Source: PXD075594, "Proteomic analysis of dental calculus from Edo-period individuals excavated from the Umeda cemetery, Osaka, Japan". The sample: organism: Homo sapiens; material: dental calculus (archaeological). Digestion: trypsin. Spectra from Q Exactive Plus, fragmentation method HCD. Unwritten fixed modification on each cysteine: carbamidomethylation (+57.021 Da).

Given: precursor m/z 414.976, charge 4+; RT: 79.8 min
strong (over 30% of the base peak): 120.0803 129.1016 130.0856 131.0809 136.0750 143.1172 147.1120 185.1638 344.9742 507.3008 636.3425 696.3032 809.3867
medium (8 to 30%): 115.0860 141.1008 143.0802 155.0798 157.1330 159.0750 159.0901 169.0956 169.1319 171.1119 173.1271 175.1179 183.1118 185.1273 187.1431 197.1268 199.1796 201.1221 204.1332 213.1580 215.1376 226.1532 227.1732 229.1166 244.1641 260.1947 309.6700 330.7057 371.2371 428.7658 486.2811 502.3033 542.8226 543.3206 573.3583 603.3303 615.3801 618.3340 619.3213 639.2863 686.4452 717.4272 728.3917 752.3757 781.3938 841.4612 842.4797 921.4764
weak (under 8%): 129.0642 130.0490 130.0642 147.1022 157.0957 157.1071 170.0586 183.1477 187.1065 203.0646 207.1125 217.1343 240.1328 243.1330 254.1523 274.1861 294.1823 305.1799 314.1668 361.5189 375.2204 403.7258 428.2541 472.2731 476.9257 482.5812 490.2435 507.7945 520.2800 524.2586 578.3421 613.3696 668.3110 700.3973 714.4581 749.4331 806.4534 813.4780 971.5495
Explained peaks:
147.1120  y1 +K
204.1332  y2 +G
507.3008  y4 +FR
254.1523  y4^2
636.3425  y5 +E
749.4331  y6 +I
375.2204  y6^2
806.4534  y7 +G
403.7258  y7^2
921.4764  y8 +D
213.1580  b2 +VL
573.3583  b5 +GRF
129.1016  y1-H2O
130.0856  y1-NH3
187.1065  y2-NH3
618.3340  y5-H2O
619.3213  y5-NH3
309.6700  y5-H2O^2
185.1638  a2
524.2586  GRFY internal
120.0803  immonium F
136.0750  immonium Y
Shortlist:
1) VLGRFYDGIEFRGK, probability 0.99
PTMs: none
Elemental formula: C77H117N21O20
Monoisotopic mass: 1655.8784 Da
Intensity explained: 37%
Cleavages seen: 9 of 13
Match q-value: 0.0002
Neutral mass: 1655.875 Da
Residues the ladder does not order: V1-L2, G3-F5, F11-R12